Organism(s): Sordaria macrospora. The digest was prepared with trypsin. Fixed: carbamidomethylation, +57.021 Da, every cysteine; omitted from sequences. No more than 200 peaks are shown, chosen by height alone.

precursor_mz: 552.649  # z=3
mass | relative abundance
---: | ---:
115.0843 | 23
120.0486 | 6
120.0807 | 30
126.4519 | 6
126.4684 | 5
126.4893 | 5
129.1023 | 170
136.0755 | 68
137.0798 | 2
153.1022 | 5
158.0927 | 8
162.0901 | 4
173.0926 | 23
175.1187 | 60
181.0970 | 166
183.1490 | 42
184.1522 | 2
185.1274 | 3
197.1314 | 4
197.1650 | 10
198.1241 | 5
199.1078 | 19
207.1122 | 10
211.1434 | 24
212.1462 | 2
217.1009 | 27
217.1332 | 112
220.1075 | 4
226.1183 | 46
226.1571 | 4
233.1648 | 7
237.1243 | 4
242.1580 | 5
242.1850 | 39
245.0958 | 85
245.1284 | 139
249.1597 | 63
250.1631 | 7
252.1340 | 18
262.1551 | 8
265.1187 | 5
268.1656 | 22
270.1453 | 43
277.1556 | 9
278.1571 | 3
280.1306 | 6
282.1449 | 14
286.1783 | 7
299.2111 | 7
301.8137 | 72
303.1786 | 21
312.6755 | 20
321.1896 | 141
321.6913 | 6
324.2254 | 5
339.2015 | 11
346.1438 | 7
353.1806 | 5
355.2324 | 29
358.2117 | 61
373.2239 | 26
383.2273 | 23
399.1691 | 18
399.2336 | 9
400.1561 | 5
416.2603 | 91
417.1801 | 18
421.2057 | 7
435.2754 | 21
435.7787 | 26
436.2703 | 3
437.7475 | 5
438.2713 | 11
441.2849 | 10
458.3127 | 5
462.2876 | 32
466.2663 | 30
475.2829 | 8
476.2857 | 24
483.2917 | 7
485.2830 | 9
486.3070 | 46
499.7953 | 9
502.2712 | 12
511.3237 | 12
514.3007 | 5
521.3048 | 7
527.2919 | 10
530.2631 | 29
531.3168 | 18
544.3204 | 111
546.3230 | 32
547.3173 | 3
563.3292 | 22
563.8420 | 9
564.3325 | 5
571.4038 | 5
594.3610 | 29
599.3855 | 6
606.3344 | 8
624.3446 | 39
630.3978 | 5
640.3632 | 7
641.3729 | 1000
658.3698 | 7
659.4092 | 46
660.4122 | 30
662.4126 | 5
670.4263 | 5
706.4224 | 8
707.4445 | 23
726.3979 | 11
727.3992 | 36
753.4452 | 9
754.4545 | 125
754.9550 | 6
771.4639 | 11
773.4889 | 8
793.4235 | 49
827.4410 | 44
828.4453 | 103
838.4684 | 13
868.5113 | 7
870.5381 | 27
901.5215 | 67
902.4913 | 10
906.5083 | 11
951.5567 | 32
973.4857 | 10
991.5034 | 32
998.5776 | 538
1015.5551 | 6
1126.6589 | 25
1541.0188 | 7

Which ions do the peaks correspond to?
- a1+, 120.05
- immonium F, 120.08
- y1-NH3+, 158.09
- int TA, 173.09
- y1+, 175.12
- b2-CH4SO+, 181.10
- int LP-CO, 183.15
- int LP-CO iso1, 184.15
- int AL, 185.13
- int PQ-CO, 198.12
- int PT, 199.11
- int LP, 211.14
- int LP iso1, 212.15
- a2+, 217.10
- int PF-CO, 217.13
- int PQ, 226.12
- int KP, 226.16
- int LK, 242.19
- b2+, 245.10
- int PF, 245.13
- int PTA-H2O, 252.13
- int TAL-H2O, 268.17
- int PTA, 270.15
- b3-CH4SO+, 282.14
- int TAL, 286.18
- y2+, 303.18
- y5-NH3++, 312.68
- y5++, 321.19
- y5++ iso1, 321.69
- int LPQ, 339.20
- b3+, 346.14
- b4-CH4SO+, 353.18
- int PFL, 358.21
- int KPF, 373.22
- int PTAL, 383.23
- b4-H2O+, 399.17
- y3-NH3+, 399.23
- y3+, 416.26
- b4+, 417.18
- b5-CH4SO+, 466.27
- int LKPF, 486.31
- y8++, 499.80
- a5+, 502.27
- int PTALK, 511.32
- y4-NH3+, 527.29
- b5+, 530.26
- precursor-CH4SO+++, 531.32
- y4+, 544.32
- y9++, 563.84
- b6-CH4SO+, 594.36
- y5-NH3+, 624.34
- y5+, 641.37
- y12++, 706.42
- y6+, 754.45
- y7+, 901.52
- y8+, 998.58
- b9+, 1015.56
- y9+, 1126.66

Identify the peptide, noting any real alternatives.
M(+15.99)PTALKPFLPQLQR
Estimated confidence: 0.99

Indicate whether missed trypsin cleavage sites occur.
None were missed.

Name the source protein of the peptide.
eIF-2-alpha kinase activator GCN1 (SMACR_07644, A0A8S8ZWV6), residues 2328 to 2341.

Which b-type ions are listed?
b2, b3, b4, b5 and b9.